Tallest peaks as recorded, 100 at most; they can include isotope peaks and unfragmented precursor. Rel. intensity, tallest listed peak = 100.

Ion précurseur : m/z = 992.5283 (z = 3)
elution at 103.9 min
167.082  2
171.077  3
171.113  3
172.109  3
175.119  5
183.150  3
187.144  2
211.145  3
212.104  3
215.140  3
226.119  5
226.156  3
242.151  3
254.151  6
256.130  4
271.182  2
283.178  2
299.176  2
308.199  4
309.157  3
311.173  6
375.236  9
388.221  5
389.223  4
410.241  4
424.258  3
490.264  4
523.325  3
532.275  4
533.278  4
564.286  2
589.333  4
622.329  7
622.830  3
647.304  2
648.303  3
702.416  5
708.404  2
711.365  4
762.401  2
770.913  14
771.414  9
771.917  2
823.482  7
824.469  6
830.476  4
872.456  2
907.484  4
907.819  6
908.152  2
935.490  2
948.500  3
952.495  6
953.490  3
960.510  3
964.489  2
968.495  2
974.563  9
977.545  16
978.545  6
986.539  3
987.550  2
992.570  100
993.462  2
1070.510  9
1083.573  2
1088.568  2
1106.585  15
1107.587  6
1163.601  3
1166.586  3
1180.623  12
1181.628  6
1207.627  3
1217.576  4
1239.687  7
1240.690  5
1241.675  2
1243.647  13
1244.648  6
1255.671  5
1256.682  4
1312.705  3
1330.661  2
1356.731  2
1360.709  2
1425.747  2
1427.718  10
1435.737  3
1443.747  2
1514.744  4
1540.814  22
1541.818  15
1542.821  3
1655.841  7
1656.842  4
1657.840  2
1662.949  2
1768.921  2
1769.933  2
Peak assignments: y(1) = 175.119, int. PL-CO = 183.150, int. PL = 211.145, int. QL = 242.151, b(3) = 256.130, int. PPL = 308.199, y(3) = 375.236, y(4) = 490.264, y(5) = 589.333, y(10) 2+ = 622.329, y(10) 2+ isotope = 622.830, y(6) = 702.416, y(13)-NH3 2+ = 762.401, y(13) 2+ = 770.913, y(13) 2+ isotope = 771.414, y(13) 2+ 2nd isotope = 771.917, y(7) = 830.476, y(24) 3+ = 907.484, y(24) 3+ isotope = 907.819, y(24) 3+ 2nd isotope = 908.152, b(18) 2+ = 935.490, y(8)-NH3 = 960.510, y(8) = 977.545, y(8) isotope = 978.545, y(9)-H2O = 1088.568, y(9) = 1106.585, y(9) isotope = 1107.587, y(20) 2+ = 1163.601, b(12) = 1207.627, y(10) = 1243.647, y(10) isotope = 1244.648, y(11) = 1356.731, y(24) 2+ = 1360.709, y(12)-H2O = 1425.747, b(14) = 1435.737, y(13) = 1540.814, y(13) isotope = 1541.818, y(13) 2nd isotope = 1542.821, y(14) = 1655.841, y(14) isotope = 1656.842, y(14) 2nd isotope = 1657.840, y(15) = 1768.921, y(15) isotope = 1769.933
ID: PGTPPLSSTQLQIDPSLHEFQLVDLSR
Probability: 99%
Precursor error: +7.7 ppm
Intensity explained: 43%
Bonds covered: 15 of 26
Protein match: Basement membrane-specific heparan sulfate proteoglycan core protein (HSPG2, P98160)
Organism: Homo sapiens
Observed mass: 2974.563 Da

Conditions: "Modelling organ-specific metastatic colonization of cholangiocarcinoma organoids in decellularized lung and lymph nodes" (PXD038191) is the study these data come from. The sample was obtained from Homo sapiens. Conditions of this sample: material: decellularized lung tissue. Proteins were subjected to digestion with trypsin. Precursors were fragmented using HCD; instrument: Orbitrap Fusion Lumos.